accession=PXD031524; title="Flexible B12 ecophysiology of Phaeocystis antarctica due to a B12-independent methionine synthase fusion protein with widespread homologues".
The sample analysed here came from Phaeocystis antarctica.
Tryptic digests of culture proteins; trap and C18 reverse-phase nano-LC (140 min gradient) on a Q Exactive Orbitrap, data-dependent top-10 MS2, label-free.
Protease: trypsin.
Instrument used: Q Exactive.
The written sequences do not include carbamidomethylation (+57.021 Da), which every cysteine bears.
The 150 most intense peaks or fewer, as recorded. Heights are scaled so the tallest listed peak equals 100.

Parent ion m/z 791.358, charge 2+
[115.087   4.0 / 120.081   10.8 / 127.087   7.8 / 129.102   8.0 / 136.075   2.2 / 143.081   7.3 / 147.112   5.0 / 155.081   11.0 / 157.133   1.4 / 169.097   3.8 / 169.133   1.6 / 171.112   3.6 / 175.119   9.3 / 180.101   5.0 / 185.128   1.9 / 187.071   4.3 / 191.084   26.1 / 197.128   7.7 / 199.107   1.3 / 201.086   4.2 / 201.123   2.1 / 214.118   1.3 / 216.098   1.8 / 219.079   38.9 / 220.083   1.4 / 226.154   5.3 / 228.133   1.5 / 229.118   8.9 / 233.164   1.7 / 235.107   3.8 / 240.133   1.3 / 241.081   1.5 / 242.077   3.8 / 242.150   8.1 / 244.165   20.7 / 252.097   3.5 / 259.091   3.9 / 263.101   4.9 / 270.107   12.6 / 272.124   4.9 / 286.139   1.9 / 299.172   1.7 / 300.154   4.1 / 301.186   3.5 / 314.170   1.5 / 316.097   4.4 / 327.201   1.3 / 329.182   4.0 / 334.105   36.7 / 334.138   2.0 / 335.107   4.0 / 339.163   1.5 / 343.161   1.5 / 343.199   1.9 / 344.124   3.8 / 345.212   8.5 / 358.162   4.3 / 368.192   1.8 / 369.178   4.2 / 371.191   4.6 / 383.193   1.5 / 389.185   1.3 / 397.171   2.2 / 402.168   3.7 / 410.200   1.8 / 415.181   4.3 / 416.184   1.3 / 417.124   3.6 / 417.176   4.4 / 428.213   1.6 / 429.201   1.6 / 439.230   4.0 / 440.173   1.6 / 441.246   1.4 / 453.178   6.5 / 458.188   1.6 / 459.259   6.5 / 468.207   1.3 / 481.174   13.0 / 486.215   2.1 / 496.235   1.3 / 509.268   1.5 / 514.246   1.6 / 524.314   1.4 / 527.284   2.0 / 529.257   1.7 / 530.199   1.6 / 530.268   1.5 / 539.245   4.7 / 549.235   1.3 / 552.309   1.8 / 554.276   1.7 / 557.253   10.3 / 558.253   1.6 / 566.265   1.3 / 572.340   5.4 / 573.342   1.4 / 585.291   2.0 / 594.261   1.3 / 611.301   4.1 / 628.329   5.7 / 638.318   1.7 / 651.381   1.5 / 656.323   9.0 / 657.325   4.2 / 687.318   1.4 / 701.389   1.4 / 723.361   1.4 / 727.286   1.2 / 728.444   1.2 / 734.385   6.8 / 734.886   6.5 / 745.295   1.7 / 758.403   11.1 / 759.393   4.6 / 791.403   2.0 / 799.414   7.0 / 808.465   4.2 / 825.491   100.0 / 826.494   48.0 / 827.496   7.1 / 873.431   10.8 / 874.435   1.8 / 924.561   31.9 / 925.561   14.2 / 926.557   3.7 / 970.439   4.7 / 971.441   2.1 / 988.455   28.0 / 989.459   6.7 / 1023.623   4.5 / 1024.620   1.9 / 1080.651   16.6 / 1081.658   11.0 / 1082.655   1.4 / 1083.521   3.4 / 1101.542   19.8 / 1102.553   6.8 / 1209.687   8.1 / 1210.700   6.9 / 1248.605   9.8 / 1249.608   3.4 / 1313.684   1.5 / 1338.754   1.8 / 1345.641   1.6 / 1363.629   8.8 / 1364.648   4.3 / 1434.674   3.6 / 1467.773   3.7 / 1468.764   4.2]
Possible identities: {"M[+15.9949]ADFLDDGELNTPK": "near certain, 99%"}
Chemical formula: C67H104N16O26S
Calculated monoisotopic mass: 1580.7028 Da
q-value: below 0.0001
Neutral mass: 1580.701 Da
Residues whose order the peaks leave open: G8-E9
Identified fragments: 120.081 is imm F, 129.102 is y1-H2O, 147.112 is y1, 155.081 is b2-CH4SO, 191.084 is a2, 219.079 is b2, 220.083 is b2 13C, 226.154 is y2-H2O, 244.165 is y2, 270.107 is b3-CH4SO, 300.154 is int GEL, 316.097 is b3-H2O, 327.201 is y3-H2O, 329.182 is int LNT, 334.105 is b3, 334.138 is int ADF, 335.107 is b3 13C, 345.212 is y3, 371.191 is y7-NH3²⁺, 415.181 is int DGEL, 416.184 is int DGEL 13C, 417.124 is int DDGE, 417.176 is b4-CH4SO, 428.213 is y8-H2O²⁺, 441.246 is y4-H2O, 453.178 is a4, 459.259 is y4, 481.174 is b4, 486.215 is y9-NH3²⁺, 566.265 is a5, 572.340 is y5, 573.342 is y5 13C, 594.261 is b5, 758.403 is y7, 873.431 is y8, 874.435 is y8 13C, 970.439 is y9-H2O, 971.441 is y9-H2O 13C, 988.455 is y9, 989.459 is y9 13C, 1083.521 is y10-H2O, 1101.542 is y10, 1102.553 is y10 13C, 1248.605 is y11, 1249.608 is y11 13C, 1363.629 is y12, 1434.674 is y13